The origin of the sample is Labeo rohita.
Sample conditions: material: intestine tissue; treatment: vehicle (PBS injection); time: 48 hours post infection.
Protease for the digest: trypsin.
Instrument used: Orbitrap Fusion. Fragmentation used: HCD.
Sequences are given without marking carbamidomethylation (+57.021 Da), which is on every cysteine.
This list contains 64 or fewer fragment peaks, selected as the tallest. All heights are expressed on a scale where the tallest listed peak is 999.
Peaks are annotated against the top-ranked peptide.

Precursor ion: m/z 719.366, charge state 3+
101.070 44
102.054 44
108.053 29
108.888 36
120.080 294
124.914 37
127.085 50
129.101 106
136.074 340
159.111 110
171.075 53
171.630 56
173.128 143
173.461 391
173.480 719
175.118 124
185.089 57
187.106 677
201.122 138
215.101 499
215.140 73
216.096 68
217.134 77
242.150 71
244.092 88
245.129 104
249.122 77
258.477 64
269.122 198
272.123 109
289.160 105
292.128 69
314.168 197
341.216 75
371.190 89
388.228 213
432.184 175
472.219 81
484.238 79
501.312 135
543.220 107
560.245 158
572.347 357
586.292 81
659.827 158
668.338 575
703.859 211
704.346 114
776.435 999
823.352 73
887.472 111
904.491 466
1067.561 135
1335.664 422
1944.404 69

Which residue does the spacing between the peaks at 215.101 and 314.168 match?
A difference of 99.067 is observed; it matches valine (V), residue mass 99.068.

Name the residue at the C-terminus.
R, that is, arginine.

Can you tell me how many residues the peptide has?
Residue count: 20.

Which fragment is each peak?
y_1 +R at 175.118 | y_2 +N at 289.160 | y_3 +V at 388.228 | y_4 +L at 501.312 | y_5 +A at 572.347 | y_7 +GF at 776.435 | y_8 +Q at 904.491 | y_9 +Y at 1067.561 | y_12 +PGN at 1335.664 | y_12^2 at 668.338 | y_13^2 +A at 703.859 | b_2 +DV at 215.101 | b_3 +V at 314.168 | y_8-17 at 887.472 | y_12-17^2 at 659.827 | b_5-18 at 484.238 | a_2 at 187.106 | TF internal at 249.122 | PGN internal at 269.122 | YQ internal at 292.128 | PGNY internal at 432.184 | PGNYQ internal at 560.245 | imm(Q) at 101.070 | imm(F) at 120.080 | imm(Y) at 136.074

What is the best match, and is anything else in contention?
DVVSTTFAPGNYQGFALVNR
Confidence: near certain, 99%

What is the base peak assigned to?
The ion observed at m/z 776.435 is y_7. It represents the last 7 residues (GFALVNR), charge 1+.